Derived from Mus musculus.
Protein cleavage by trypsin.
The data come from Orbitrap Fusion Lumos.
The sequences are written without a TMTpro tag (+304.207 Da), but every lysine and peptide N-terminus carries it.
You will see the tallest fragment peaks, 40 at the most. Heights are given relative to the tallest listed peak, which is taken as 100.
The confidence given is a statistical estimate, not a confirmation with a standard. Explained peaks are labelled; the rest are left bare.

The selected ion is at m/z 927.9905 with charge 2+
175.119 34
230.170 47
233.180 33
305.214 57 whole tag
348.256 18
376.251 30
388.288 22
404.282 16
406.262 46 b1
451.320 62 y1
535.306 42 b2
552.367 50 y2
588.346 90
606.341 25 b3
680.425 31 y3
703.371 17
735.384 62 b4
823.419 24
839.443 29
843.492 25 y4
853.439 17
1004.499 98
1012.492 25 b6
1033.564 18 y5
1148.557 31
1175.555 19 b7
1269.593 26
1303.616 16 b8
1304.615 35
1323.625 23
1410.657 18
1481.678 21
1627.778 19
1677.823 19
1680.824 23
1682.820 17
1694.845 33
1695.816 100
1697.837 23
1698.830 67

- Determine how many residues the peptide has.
  Peptide length = 10 residues.

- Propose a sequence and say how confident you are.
  TEAESW(kyn)YQTK
Chance of being right: 0.90

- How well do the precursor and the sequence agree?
  The m/z should be 927.9901 in theory, so the error is +0.4 ppm.